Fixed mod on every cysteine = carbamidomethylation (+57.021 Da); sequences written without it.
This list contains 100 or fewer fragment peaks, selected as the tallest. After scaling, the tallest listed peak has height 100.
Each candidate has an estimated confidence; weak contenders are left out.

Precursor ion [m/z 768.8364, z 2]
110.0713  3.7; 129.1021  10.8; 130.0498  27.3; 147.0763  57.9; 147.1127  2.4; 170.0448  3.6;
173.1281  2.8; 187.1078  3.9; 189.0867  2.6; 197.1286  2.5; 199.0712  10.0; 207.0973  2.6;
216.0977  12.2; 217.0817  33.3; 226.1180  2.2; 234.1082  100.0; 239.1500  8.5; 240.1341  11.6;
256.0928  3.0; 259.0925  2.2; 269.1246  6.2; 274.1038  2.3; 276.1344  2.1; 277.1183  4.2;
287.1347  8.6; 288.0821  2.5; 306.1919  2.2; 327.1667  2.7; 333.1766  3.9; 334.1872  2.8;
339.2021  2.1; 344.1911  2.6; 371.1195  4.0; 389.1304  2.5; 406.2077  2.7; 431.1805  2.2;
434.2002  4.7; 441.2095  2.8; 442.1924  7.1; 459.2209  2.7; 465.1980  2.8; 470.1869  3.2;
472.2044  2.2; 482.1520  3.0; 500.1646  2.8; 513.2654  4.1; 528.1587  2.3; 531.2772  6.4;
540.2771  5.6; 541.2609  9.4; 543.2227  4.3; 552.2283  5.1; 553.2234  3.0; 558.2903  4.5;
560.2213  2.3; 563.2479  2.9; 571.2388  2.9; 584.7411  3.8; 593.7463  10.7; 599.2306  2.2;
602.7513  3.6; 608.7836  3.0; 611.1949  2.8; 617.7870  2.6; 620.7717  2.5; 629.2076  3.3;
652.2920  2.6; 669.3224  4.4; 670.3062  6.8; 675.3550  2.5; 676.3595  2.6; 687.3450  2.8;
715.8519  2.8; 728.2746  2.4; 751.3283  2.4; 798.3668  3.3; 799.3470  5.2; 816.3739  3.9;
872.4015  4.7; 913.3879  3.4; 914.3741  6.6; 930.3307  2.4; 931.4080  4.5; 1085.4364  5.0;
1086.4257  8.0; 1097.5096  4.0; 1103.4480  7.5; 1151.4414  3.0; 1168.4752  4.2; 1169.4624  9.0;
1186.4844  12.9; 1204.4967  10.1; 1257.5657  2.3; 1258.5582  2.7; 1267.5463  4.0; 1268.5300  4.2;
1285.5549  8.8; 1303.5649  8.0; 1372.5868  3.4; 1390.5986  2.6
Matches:
1. QKSDVEEDGDTVSQ - 0.99
Mods: none
Monoisotopic mass: 1535.6587 Da
Mass error: -0.3 ppm
Share of listed intensity explained: 69%
Bonds covered: 9 of 13
From protein: Calnexin (CANX, A7Z066)
Protein positions: 553-566
Cleavage: one end was not made by the enzyme
Order not shown by the fragments: Q1-S3, G9-D10
Fragment annotation: 234.1082 y2, 147.0763 y1, 217.0817 y2-17, 130.0498 y1-17, 1186.4844 b11-18, 216.0977 y2-18, 240.1341 b2-17, 593.7463 b11-18^2, 1204.4967 b11, 541.2609 b5-17, 1285.5549 b12-18, 239.1500 b2-18, 1086.4257 b10-17, 1303.5649 b12, 1103.4480 b10, 442.1924 b4-17, 670.3062 b6-17, 914.3741 b8-17, 540.2771 b5-18, 799.3470 b7-17, 552.2283 b10^2, 1085.4364 b10-18, 931.4080 b8, 558.2903 b5, 669.3224 b6-18, 543.2227 b10-18^2, 816.3739 b7, 187.1078 int VS, 333.1766 y3, 602.7513 b11^2, 913.3879 b8-18, 1372.5868 b13-18, 798.3668 b7-18, 256.0928 int GDT-18, 441.2095 b4-18, 459.2209 b4, 327.1667 b3-17, 344.1911 b3, 652.2920 b12^2, 1390.5986 b13, 288.0821 int DGD, 389.1304 int DGDT, 274.1038 int GDT, 259.0925 int EE, 431.1805 int SDVE

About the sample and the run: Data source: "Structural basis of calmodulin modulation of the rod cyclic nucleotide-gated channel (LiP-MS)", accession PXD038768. The sample was obtained from Bos taurus. Sample details: material: rod outer segment membranes. Proteins were proteolysed with trypsin. Fragment spectra were generated by HCD and measured on Orbitrap Exploris 480.